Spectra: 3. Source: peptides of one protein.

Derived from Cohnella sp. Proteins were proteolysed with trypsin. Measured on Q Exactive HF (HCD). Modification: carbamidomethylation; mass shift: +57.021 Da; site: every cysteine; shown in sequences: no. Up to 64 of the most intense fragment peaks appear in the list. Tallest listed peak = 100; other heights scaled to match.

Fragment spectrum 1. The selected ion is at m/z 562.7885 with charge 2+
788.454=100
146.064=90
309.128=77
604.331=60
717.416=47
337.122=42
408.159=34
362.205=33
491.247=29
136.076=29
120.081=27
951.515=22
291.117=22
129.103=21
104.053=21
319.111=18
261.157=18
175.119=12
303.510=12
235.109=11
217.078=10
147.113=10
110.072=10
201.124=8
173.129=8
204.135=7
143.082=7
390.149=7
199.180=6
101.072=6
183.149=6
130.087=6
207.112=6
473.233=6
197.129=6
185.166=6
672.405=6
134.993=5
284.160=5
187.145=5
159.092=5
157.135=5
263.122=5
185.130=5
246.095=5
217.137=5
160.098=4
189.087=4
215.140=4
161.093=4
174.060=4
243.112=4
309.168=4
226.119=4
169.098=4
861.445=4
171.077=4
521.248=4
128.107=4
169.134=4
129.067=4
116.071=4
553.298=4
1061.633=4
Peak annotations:
104.053,immonium M
129.103,y1-H2O
130.087,y1-NH3
136.076,immonium Y
146.064,a1
147.113,y1
157.135,internal AI-CO
174.060,b1
185.130,internal AI
204.135,y2
207.112,internal YA-CO
235.109,internal YA
261.157,y3
309.128,a2
319.111,b2-H2O
337.122,b2
362.205,y4
390.149,b3-H2O
408.159,b3
473.233,y5-H2O
491.247,y5
521.248,b4
604.331,y6
717.416,y7
788.454,y8
951.515,y9
Matches:
- [Acetyl]-MYAIIETGGK (very strong)

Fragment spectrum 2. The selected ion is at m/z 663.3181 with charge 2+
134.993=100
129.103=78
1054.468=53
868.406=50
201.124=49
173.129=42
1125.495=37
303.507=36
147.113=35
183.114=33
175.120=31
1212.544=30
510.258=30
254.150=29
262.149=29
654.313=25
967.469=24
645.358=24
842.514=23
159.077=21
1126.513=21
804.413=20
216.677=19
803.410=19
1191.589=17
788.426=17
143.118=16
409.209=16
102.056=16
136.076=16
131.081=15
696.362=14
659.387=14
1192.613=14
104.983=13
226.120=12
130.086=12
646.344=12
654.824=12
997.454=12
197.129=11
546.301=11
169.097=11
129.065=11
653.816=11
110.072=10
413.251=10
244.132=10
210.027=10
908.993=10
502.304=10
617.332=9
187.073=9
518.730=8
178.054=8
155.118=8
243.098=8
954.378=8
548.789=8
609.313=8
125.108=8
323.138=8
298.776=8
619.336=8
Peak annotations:
102.056,immonium E
129.103,y1-H2O
130.086,y1-NH3
147.113,y1
173.129,a2
183.114,b2-H2O
201.124,b2
244.132,y2-H2O
254.150,b3-H2O
409.209,y3
510.258,y4
518.730,y10-H2O++
654.313,p-H2O++
696.362,y6
868.406,y8
997.454,y9
1054.468,y10
1125.495,y11
1212.544,y12
Matches:
- LSAGEGDSVTFDK (very strong)

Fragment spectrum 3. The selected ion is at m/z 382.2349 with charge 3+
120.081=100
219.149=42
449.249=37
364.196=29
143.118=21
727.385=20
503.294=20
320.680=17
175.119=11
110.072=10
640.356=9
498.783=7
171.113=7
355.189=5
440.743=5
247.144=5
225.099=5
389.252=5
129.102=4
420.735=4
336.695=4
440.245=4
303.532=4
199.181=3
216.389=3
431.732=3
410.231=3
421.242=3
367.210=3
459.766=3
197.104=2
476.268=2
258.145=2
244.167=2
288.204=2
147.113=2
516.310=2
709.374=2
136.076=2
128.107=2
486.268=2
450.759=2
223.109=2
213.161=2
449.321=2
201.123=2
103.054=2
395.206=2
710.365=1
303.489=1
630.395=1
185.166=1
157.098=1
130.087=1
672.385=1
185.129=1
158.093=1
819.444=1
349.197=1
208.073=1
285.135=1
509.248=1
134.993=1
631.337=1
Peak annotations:
110.072,immonium H
120.081,immonium F
129.102,y1-H2O
130.087,y1-NH3
136.076,immonium Y
147.113,y1
199.181,a2
244.167,y2
336.695,y5++
410.231,y6++
459.766,y7++
516.310,y8++
672.385,y5
819.444,y6
Matches:
- IIVFHYKPK (very strong)

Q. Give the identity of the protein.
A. Large ribosomal subunit protein bL21 (rplU, A0ABT6TDL0, Cohnella hashimotonis).

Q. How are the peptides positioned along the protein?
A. MYAIIETGGK (1-10), LSAGEGDSVTFDK (25-37), IIVFHYKPK (72-80).

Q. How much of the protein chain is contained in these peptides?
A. Coverage 31% (32/103 residues).